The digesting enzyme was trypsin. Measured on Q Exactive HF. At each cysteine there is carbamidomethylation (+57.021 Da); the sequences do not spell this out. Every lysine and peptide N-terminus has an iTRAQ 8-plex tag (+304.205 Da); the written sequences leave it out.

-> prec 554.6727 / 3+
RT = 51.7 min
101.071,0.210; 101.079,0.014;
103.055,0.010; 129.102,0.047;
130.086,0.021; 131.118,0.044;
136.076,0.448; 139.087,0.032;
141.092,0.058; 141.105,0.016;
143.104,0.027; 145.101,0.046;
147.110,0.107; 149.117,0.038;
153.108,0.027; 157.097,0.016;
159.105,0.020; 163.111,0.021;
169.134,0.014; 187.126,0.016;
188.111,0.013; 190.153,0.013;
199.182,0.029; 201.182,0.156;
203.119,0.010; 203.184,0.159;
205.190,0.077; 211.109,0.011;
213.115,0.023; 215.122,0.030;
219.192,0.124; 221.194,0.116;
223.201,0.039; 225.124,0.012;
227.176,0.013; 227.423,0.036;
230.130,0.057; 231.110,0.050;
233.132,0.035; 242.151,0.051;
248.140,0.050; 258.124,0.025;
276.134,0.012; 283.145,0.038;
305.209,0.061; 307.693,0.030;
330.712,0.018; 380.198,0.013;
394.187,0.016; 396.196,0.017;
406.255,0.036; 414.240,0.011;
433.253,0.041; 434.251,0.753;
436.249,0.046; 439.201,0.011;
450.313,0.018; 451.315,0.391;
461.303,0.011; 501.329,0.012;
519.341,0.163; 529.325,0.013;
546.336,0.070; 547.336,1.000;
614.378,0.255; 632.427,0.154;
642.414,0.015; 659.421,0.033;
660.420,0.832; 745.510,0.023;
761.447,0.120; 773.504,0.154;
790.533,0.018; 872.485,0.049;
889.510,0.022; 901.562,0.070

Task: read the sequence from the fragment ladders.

Precursor m/z = 554.6727, charge = 3+, neutral mass = 1660.996 Da.

From a start of water plus a proton (19.018), the y ions read from the C-terminal end:
y1 451.315: +432.297 = K(+304.21)
y2 614.378: +163.063 = Y
y3 761.447: +147.069 = F
y4 889.510: +128.063 = Q
Step from the last y ion to MH+: 772.49 = an unresolved gap

b series, read from the N-terminus, beginning at a proton (1.007):
b1 434.251: +433.244 = E with the terminal +304.21
b2 547.336: +113.085 = L/I
b3 660.420: +113.084 = L/I
b4 773.504: +113.084 = L/I
b5 901.562: +128.058 = Q
MH+ - H2O - last b ion: 742.43 = an unresolved gap

Peptide match ELLIQFYK; calc. mass 1661.001 Da. The steps do not tell L from I, so the letters chosen there are not shown by the ladders.

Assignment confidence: firm
Ions assigned:
101.07 immonium Q
136.08 immonium Y
227.18 int(LL)
242.15 int(IQ)
248.14 int(QF-CO)
276.13 int(QF)
305.21 tag ion
307.69 y2^2
406.26 a1
434.25 b1
451.32 y1
519.34 a2
529.33 b2-H2O
547.34 b2
614.38 y2
632.43 a3
642.41 b3-H2O
660.42 b3
745.51 a4
761.45 y3
773.50 b4
872.49 y4-NH3
889.51 y4
901.56 b5